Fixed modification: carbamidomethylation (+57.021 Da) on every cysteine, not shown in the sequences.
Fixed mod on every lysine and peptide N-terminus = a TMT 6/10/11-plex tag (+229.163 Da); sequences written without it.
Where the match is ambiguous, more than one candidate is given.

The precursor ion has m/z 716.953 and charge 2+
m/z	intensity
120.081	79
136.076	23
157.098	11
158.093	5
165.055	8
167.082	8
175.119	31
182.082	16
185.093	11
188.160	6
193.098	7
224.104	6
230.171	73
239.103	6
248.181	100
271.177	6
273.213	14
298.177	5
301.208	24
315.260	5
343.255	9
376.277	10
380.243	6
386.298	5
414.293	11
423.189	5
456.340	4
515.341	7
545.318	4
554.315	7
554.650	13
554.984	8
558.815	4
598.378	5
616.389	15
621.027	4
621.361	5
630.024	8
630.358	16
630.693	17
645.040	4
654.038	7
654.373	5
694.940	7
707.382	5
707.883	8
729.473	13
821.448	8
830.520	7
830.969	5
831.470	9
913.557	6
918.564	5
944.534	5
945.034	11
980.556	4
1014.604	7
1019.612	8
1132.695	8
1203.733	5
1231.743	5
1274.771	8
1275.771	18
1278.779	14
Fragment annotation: [(230.171, "intact tag"), (175.119, "y1"), (301.208, "b1"), (616.389, "b4"), (273.213, "a1"), (729.473, "b5"), (414.293, "b2"), (1132.695, "y10"), (1019.612, "y9"), (830.520, "b6"), (515.341, "b3"), (1014.604, "b8-H2O"), (271.177, "y2-NH3"), (913.557, "b7-H2O"), (158.093, "y1-NH3"), (918.564, "y8"), (598.378, "b4-H2O"), (386.298, "a2")]
Putative peptide: ALTTLTTTILR, confident, 99%
Chemical formula: C61[13C]4H118N15[15N]O19; Monoisotopic mass: 1431.8864 Da; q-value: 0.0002; Protein match: CD81 antigen (Cd81, P35762); Location: 161-171; Precursor neutral mass: 1431.891 Da; Termini: one end was not made by the enzyme

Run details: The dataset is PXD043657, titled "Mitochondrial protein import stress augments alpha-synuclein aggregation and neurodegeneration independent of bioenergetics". The sample was sourced from Mus musculus. Mouse model of Parkinson disease expressing A53T alpha-synuclein was compared with the same model carrying a mild mitochondrial protein import clogger (Ant1 mutant). Detergent-insoluble fractions of spinal cord were analysed by TMT proteomics to find co-aggregating mitochondrial proteins. Sample details: material: spinal cord, Triton X-100 insoluble fraction; extract: 0.5% Triton X-100 insoluble fraction. Cleavage enzyme: trypsin. Instrument of acquisition: Orbitrap Fusion Lumos.